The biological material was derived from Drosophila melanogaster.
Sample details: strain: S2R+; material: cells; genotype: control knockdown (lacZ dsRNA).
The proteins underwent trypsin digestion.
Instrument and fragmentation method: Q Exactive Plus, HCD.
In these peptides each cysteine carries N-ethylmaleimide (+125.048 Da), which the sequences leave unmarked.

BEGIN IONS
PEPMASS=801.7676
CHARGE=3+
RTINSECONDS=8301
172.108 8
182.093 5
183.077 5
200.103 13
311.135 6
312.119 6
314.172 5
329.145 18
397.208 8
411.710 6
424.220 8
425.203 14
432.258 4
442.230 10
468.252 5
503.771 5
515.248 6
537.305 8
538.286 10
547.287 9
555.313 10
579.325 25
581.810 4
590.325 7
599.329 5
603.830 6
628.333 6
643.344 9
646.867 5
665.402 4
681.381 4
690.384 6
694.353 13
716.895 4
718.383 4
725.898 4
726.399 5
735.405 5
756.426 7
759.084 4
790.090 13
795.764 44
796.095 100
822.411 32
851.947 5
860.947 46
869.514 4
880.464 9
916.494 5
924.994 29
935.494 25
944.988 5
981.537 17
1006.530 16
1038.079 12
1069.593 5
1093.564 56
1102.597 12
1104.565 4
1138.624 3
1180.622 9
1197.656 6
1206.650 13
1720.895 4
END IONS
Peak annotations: 796.095 prec-NH3^3; 1093.564 y9; 860.947 y15^2; 795.764 prec-H2O^3; 822.411 y6; 924.994 y16^2; 579.325 y4; 935.494 y7; 329.145 b3; 981.537 y17^2; 1006.530 y8; 425.203 b4-NH3; 694.353 y5; 200.103 b2; 1206.650 y10; 1038.079 y18^2; 1102.597 y19^2; 538.286 b5-NH3; 555.313 b5; 442.230 b4; 547.287 y9^2; 1180.622 b11-NH3; 172.108 a2; 537.305 b5-H2O; 424.220 b4-H2O; 590.325 b11-H2O^2; 690.384 b13-H2O^2; 1197.656 b11; 312.119 b3-NH3; 311.135 b3-H2O; 628.333 int(PTSTQI); 411.710 y6^2; 603.830 y10^2; 515.248 int(PTSTQ); 735.405 y19^3; 182.093 b2-H2O; 646.867 b12-H2O^2; 851.947 y15-H2O^2; 468.252 y7^2; 599.329 b11^2; 183.077 b2-NH3; 1069.593 b10; 726.399 b14-NH3^2; 314.172 int(AEL); 503.771 y8^2; 432.258 y3; 759.084 y20^3; 665.402 b6-H2O; 1720.895 y15; 718.383 y12^2; 725.898 b14-H2O^2
Shortlist:
* QAELLKPTSTQISAIQDFREK (confidence 99%)
Monoisotopic mass: 2402.2805 Da | Error: +0.2 ppm | Explained intensity: 90% | Cleavages seen: 16 of 20 | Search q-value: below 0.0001 | Source protein: Adenylyl cyclase-associated protein (capt, Q9VPX6) | Protein positions: 419-439